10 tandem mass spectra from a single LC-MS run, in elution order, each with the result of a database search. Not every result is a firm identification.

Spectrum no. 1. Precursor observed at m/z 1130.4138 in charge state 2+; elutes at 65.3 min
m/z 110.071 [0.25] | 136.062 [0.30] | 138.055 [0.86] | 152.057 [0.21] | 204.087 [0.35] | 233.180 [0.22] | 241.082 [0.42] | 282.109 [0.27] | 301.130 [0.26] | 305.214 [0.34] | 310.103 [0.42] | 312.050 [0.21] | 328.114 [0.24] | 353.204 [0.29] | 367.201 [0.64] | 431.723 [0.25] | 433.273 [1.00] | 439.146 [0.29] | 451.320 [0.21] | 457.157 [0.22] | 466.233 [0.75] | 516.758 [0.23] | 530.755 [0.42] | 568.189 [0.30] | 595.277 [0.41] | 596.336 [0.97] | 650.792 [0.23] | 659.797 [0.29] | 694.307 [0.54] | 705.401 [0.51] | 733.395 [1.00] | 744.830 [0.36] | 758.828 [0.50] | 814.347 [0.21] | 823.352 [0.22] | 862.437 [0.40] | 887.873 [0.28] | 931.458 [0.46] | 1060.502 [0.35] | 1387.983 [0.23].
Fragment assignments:
110.071  Imm-H
305.214  intact tag
433.273  b1
595.277  b7-H3PO4^2
596.336  b2
659.797  b8-H3PO4^2
705.401  a3
733.395  b3
862.437  b4
931.458  b5-H3PO4
1060.502  b6-H3PO4
Likeliest peptide: [+304.2071]-QYHES[+79.9663]EEES[+79.9663]EEEEAA 99%
Monoisotopic mass: 2258.8102 Da; Protein: Probable RNA-binding protein EIF1AD (EIF1AD, Q8N9N8); Measured neutral mass: 2258.813 Da; Order not fixed by the main ion series: S5-A15

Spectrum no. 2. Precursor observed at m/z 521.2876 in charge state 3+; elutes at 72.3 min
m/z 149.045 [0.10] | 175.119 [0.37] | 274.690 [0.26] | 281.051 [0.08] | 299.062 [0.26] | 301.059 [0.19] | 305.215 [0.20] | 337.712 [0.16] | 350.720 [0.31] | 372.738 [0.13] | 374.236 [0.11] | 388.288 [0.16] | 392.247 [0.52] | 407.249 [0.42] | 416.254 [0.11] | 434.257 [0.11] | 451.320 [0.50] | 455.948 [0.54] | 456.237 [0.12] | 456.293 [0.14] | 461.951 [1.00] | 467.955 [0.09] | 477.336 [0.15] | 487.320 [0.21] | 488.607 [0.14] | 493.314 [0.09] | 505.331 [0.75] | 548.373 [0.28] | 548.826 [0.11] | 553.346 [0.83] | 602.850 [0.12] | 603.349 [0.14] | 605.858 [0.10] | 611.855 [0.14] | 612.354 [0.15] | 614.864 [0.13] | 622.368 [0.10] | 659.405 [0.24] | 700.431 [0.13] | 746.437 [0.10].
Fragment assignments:
274.690  y2^2
305.215  intact tag
392.247  b1
451.320  y1
477.336  a2
487.320  b2-H2O
505.331  b2
548.373  y2
659.405  b4
746.437  b5
Likeliest peptide: [+304.2071]-SLPGSTS[+79.9663]PK[+304.2071] 70%; [+304.2071]-SLPGST[+79.9663]SPK[+304.2071] 25%
The doubt is over which residue is modified.
Protein: Potassium voltage-gated channel subfamily B member 1 (KCNB1, Q14721); Measured neutral mass: 1560.841 Da

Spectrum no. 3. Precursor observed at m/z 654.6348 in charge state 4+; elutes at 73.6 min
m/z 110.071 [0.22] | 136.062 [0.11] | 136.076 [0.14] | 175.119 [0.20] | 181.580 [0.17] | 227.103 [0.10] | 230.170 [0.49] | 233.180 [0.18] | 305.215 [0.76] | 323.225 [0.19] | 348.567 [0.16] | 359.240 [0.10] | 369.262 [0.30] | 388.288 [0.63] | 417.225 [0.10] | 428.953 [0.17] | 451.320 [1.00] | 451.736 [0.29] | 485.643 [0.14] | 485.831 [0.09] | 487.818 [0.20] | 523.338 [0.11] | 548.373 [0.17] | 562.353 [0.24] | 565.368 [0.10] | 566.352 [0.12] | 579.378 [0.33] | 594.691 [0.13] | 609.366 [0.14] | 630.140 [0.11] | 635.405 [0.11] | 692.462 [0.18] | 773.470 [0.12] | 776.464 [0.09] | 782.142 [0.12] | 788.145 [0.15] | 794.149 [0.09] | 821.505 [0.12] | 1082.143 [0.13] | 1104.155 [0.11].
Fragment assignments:
305.215  intact tag
369.262  b1^2
428.953  b3^3
451.320  y1
562.353  y2-NH3
579.378  y2
630.140  p-H3PO4^4
692.462  y3
821.505  y4
Likeliest peptide: [+304.2071]-K[+304.2071]K[+304.2071]DTS[+79.9663]LEELQK[+304.2071] 60%; [+304.2071]-K[+304.2071]K[+304.2071]DT[+79.9663]SLEELQK[+304.2071] 40%
The doubt is over which residue is modified.
Protein: Stathmin-3 (STMN3, Q9NZ72); Measured neutral mass: 2614.510 Da

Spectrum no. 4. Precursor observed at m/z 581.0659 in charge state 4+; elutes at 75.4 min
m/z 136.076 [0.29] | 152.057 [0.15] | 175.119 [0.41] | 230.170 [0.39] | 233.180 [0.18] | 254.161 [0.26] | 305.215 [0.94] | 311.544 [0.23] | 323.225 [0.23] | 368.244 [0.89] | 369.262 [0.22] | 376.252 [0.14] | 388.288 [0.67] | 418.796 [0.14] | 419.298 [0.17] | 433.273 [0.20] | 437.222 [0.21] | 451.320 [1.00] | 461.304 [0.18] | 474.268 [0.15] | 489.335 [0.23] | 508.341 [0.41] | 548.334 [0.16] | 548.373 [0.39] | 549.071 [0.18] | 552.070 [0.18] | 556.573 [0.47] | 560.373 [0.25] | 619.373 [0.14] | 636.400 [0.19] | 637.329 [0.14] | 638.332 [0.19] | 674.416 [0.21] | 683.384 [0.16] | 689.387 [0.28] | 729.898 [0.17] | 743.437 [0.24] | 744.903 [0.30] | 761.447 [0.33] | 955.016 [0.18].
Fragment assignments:
175.119  y1
305.215  intact tag
368.244  y4^2
433.273  b2
556.573  p-H3PO4^4
744.903  b12-H3PO4^2
761.447  y11^2
Likeliest peptide: [+304.2071]-GALS[+79.9663]SSLRDLSDAGK[+304.2071]R 40%; [+304.2071]-GALSS[+79.9663]SLRDLSDAGK[+304.2071]R 30%; [+304.2071]-GALSSSLRDLS[+79.9663]DAGK[+304.2071]R 15%; [+304.2071]-GALSSS[+79.9663]LRDLSDAGK[+304.2071]R 5%
The doubt is over which residue is modified.
Protein: IQ motif and SEC7 domain-containing protein 2 (IQSEC2, Q5JU85); Measured neutral mass: 2320.234 Da

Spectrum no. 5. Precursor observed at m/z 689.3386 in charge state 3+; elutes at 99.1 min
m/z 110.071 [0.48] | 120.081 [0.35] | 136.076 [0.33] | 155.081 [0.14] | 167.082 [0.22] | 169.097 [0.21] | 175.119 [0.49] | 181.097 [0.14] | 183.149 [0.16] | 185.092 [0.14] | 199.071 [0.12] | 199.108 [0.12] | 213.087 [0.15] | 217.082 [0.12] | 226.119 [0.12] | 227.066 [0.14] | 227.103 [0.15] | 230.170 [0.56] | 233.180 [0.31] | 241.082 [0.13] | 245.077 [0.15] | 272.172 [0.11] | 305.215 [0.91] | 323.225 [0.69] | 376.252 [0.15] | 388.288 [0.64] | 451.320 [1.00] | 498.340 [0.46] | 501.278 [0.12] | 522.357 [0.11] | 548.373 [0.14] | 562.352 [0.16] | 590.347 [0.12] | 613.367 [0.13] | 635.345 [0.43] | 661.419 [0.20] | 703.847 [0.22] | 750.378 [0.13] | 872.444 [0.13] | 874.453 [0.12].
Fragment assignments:
136.076  Imm-Y
175.119  y1
305.215  intact tag
498.340  y4
613.367  y5
Likeliest peptide: [+304.2071]-M[+15.9949]Y[+79.9663]SVDRVSDDIPIR 40%; [+304.2071]-M[+15.9949]YS[+79.9663]VDRVSDDIPIR 10%; [+304.2071]-M[+15.9949]YSVDRVS[+79.9663]DDIPIR 10%; another sequence or form 40%
The doubt is over which residue is modified.
Measured neutral mass: 2064.994 Da

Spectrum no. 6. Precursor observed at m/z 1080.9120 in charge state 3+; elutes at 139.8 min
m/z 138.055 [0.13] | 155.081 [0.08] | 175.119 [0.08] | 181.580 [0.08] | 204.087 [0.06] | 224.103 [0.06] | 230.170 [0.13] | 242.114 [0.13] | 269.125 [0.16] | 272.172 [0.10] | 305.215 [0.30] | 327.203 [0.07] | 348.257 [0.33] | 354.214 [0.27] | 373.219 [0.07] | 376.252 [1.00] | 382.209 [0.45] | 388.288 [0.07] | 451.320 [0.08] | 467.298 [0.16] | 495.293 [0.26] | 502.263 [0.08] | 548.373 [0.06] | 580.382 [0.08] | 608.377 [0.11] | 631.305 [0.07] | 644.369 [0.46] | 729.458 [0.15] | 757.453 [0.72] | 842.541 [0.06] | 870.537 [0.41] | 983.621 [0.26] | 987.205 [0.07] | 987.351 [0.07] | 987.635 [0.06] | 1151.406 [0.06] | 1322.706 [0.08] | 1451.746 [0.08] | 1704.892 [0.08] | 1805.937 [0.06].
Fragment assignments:
155.081  int(PG)
175.119  y1
224.103  int(PGS-H2O)
242.114  int(PGS)
269.125  int(PGGG)
272.172  y2
305.215  intact tag
348.257  a1
373.219  y3
376.252  b1
382.209  int(PGGGL)
495.293  int(PGGGLI)
502.263  y4
631.305  y5
644.369  b5
729.458  a6
757.453  b6
842.541  a7
870.537  b7
983.621  b8
1322.706  y8
1451.746  y9
1704.892  y12-H3PO4
1805.937  y13-H3PO4
Likeliest peptide: [+304.2071]-APGGGLILPGSLTAS[+79.9663]LEC[+57.0215]VK[+304.2071]EETPR 80%; [+304.2071]-APGGGLILPGSLT[+79.9663]ASLEC[+57.0215]VK[+304.2071]EETPR 15%
The doubt is over which residue is modified.
Protein: APC membrane recruitment protein 2 (AMER2, Q8N7J2); Measured neutral mass: 3239.714 Da

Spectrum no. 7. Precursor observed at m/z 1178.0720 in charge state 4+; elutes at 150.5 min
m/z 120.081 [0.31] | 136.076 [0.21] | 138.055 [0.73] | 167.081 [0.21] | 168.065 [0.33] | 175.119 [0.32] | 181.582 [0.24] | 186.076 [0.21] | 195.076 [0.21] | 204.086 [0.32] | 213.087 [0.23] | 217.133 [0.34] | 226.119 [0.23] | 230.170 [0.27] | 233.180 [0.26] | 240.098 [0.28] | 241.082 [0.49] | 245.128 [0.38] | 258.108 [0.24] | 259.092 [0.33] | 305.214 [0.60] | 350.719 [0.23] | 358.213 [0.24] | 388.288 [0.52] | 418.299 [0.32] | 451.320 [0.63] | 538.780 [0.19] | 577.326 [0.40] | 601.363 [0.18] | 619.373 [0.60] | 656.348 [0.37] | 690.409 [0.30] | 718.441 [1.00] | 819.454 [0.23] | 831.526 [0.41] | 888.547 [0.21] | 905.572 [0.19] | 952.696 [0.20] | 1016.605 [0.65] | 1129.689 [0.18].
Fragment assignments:
120.081  Imm-F
305.214  intact tag
358.213  int(IPF)
418.299  b1
451.320  y1
601.363  b4-H2O
619.373  b4
718.441  b5
831.526  b6
888.547  b7
1016.605  b8
1129.689  b9
Likeliest peptide: [+304.2071]-LGGSVLGQIPFLQNC[+57.0215]EDEDSDEDDELDS[+79.9663]VQHK[+304.2071]K[+304.2071] 45%; [+304.2071]-LGGSVLGQIPFLQNC[+57.0215]EDEDS[+79.9663]DEDDELDSVQHK[+304.2071]K[+304.2071] 45%
The doubt is over which residue is modified.
Protein: Striatin-4 (STRN4, Q9NRL3); Measured neutral mass: 4708.259 Da

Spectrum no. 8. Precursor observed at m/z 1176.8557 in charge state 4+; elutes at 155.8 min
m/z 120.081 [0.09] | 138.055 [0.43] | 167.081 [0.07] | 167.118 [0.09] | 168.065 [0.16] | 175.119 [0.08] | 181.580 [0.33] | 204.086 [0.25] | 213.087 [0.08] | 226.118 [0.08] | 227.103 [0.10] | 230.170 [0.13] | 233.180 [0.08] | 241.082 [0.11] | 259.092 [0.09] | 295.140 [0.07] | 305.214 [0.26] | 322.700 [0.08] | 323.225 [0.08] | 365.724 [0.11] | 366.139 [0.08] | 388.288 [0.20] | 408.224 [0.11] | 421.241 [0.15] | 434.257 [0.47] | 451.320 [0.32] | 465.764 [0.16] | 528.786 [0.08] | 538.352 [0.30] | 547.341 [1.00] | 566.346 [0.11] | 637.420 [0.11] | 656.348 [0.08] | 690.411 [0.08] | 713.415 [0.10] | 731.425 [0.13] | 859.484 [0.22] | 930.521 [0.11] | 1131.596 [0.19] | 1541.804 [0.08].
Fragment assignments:
305.214  intact tag
408.224  int(PPVN)
434.257  b1
451.320  y1
538.352  y2
547.341  b2
637.420  y3
713.415  b4-H2O
731.425  b4
859.484  b5
930.521  b6
1131.596  b9
Likeliest peptide: [+304.2071]-ELPSQASGGLANPPPVNLEDSLDEDLIRNPASS[+79.9663]VEAVSK[+304.2071] 20%; [+304.2071]-ELPSQASGGLANPPPVNLEDSLDEDLIRNPAS[+79.9663]SVEAVSK[+304.2071] 15%; [+304.2071]-ELPSQASGGLANPPPVNLEDS[+79.9663]LDEDLIRNPASSVEAVSK[+304.2071] 15%; [+304.2071]-ELPSQAS[+79.9663]GGLANPPPVNLEDSLDEDLIRNPASSVEAVSK[+304.2071] 5%; another sequence or form 45%
The doubt is over which residue is modified.
Measured neutral mass: 4703.394 Da

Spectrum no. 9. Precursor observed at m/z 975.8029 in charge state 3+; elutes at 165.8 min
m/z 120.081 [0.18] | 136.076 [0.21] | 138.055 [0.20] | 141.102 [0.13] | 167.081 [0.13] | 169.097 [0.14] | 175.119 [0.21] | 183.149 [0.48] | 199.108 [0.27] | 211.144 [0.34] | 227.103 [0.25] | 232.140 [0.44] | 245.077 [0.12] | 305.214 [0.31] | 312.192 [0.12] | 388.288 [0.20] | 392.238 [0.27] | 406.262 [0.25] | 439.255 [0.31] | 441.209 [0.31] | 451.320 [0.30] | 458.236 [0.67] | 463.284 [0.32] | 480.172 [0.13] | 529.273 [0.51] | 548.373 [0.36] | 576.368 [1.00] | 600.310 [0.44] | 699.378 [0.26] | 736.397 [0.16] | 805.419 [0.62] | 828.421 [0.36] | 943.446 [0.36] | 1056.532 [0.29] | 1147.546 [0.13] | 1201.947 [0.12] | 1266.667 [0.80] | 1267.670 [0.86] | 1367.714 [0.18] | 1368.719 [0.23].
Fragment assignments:
141.102  int(AP-CO)
169.097  int(AP)
175.119  y1
183.149  int(PL-CO)
199.108  int(TP)
211.144  int(PL)
227.103  int(PE)
232.140  y2
245.077  int(ED)
305.214  intact tag
312.192  int(LTP)
406.262  b1
439.255  int(PLLD)
441.209  y4-NH3
458.236  y4
463.284  b2
529.273  y5
548.373  a3
576.368  b3
600.310  y6
699.378  y7
736.397  b4
805.419  b5-H3PO4
828.421  y8
943.446  y9
1056.532  y10
1266.667  y12
1267.670  y12 iso1
1367.714  y13
1368.719  y13 iso1
Likeliest peptide: [+304.2071]-TGLC[+57.0215]S[+79.9663]PEDNSLTPLLDEVAAPEGR 98%
Monoisotopic mass: 2924.3799 Da; Protein: Protein FAM171A2 (FAM171A2, A8MVW0); Measured neutral mass: 2924.387 Da; Order not fixed by the main ion series: S5-L11, P13-L14, P21-E22

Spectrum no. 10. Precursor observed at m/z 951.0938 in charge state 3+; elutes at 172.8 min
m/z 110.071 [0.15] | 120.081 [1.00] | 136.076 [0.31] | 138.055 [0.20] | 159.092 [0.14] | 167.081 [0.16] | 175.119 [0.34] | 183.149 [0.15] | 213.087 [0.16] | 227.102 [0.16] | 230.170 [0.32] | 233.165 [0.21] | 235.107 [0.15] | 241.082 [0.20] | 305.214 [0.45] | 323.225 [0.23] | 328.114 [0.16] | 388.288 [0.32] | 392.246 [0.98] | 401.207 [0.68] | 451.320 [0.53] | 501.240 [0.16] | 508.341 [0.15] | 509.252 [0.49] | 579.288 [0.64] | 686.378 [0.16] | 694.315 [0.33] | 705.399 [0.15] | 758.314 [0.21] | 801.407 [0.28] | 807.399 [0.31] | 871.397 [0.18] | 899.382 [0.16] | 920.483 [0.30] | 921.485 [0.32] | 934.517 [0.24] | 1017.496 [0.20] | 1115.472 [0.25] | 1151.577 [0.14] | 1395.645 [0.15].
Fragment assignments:
120.081  Imm-F
136.076  Imm-Y
175.119  y1
305.214  intact tag
392.246  b1
579.288  y5-CH4SO
686.378  b4-H3PO4
694.315  y6-CH4SO
758.314  y6
801.407  b5-H3PO4
807.399  y7-CH4SO
871.397  y7
899.382  b5
920.483  y8-CH4SO
921.485  y8-CH4SO iso1
1115.472  b7-H2O
Likeliest peptide: [+304.2071]-SPS[+79.9663]QDFSFIEDTEILDSAM[+15.9949]YR 85%; another sequence or form 15%
Monoisotopic mass: 2850.2632 Da; Protein: 182 kDa tankyrase-1-binding protein (TNKS1BP1, Q9C0C2); Measured neutral mass: 2850.260 Da; Order not fixed by the main ion series: P2-D5, F6-I14, D16-Y20

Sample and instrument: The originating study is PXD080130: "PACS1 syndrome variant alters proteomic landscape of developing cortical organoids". The biological source of the sample is Homo sapiens. Experimental condition: material: cortical organoids. Proteins were proteolysed with trypsin. The mass spectrometer used was Orbitrap Fusion Lumos, with HCD as the fragmentation method.